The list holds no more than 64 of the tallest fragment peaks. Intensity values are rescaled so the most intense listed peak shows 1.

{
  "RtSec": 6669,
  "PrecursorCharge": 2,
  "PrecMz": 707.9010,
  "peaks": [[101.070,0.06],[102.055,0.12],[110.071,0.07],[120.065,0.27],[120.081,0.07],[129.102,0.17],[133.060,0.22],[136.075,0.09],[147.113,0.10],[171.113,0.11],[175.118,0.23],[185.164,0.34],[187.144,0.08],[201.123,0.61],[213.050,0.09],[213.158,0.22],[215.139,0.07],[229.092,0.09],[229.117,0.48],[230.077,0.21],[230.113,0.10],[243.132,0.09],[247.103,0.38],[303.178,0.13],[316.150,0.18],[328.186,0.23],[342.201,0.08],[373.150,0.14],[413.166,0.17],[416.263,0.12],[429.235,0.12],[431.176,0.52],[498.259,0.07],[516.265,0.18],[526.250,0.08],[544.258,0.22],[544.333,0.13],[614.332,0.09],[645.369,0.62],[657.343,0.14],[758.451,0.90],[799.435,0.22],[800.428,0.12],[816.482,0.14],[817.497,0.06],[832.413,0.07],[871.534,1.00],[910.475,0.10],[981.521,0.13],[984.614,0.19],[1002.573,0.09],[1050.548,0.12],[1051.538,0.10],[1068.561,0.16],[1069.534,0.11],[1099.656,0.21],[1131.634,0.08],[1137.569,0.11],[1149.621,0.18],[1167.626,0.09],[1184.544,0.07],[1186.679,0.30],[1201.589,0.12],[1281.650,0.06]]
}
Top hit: DLSDIILTQLQR (prob. 0.50); or DLSDILLTQLQR (prob. 0.50)
Observed mass: 1413.787 Da
Marked peaks, assuming the first: Q immonium = 101.070; y1 = 175.118; int. LT-CO = 187.144; a2 = 201.123; int. LT = 215.139; b2 = 229.117; int. TQ = 230.113; y2 = 303.178; b3 = 316.150; int. DII = 342.201; b4-H2O = 413.166; y3 = 416.263; int. LSDI = 429.235; b4 = 431.176; a5 = 516.265; b5-H2O = 526.250; b5 = 544.258; y5 = 645.369; b6 = 657.343; y6 = 758.451; y7 = 871.534; b9-H2O = 981.521; y8 = 984.614; y9 = 1099.656; y10 = 1186.679

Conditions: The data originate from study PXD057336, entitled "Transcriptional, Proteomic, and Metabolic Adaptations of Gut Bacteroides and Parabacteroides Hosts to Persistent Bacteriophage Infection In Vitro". Enzyme used for proteolysis: trypsin. Instrument: Orbitrap Exploris 480; fragmentation: HCD.